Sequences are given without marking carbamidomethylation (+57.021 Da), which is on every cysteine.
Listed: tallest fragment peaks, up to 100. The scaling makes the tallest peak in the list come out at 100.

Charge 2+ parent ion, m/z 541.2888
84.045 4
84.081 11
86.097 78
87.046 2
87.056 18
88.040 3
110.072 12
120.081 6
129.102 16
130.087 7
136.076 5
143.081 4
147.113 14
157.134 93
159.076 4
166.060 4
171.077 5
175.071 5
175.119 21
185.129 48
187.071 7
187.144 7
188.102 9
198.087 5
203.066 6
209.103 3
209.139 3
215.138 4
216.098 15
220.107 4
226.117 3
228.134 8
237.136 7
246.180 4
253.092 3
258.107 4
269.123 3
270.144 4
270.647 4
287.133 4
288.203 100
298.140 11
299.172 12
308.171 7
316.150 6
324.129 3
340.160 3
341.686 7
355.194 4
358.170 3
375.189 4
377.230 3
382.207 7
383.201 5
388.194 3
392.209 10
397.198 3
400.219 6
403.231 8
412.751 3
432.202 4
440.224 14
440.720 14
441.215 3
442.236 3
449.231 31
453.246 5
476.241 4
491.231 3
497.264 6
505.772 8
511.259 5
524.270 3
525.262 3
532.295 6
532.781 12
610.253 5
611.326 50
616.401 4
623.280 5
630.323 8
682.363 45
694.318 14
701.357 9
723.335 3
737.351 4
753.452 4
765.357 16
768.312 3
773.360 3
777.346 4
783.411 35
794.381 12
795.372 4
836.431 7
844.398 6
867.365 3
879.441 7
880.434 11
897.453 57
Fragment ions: 175.119 (y1), 288.203 (y2), 403.231 (y3), 611.326 (y5), 682.363 (y6), 341.686 (y6++), 783.411 (y7), 392.209 (y7++), 897.453 (y8), 449.231 (y8++), 505.772 (y9++), 185.129 (b2), 299.172 (b3), 400.219 (b4), 794.381 (b8), 383.201 (y7-H2O++), 879.441 (y8-H2O), 880.434 (y8-NH3), 440.224 (y8-H2O++), 440.720 (y8-NH3++), 497.264 (y9-NH3++), 382.207 (b4-H2O), 453.246 (b5-H2O), 525.262 (b6-NH3), 777.346 (b8-NH3), 157.134 (a2), 532.781 (p-NH3++), 143.081 (int(AA)), 188.102 (int(NT-CO)), 198.087 (int(NT-H2O)), 209.103 (int(AH)), 216.098 (int(NT)), 228.134 (int(LN)), 253.092 (int(HD)), 269.123 (int(NTA-H2O)), 287.133 (int(NTA)), 324.129 (int(AHD)), 358.170 (int(NTAA)), 86.097 (Imm-L/I), 87.056 (Imm-N), 88.040 (Imm-D), 110.072 (Imm-H)
Proposed sequence: ALNTAAHDLR
Confidence in the match: near certain, 99%
Modified residues: none
Error: -4.2 ppm
Bond coverage: 8 of 9
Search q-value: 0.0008
Observed mass: 1080.563 Da
Residues the ladder does not order: A6-H7
Likely also present: DSLAAM[+15.9949]TAER/2 at m/z 540.75, with 203.066 (b2), 316.150 (b3), 623.280 (y5), 694.318 (y6), 765.357 (y7)

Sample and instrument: This sample is of Methylocystis hydrogenophila origin. The study tests whether the type IIa methanotroph Methylocystis sp. strain SC2 can use hydrogen together with methane to raise biomass and protein yield. Cultures were grown at different CH4/O2 ratios with or without added H2, and their proteomes were compared by label-free proteomics. Sample details: strain: SC2; material: cells. The protease here was trypsin. Data were collected on Q Exactive.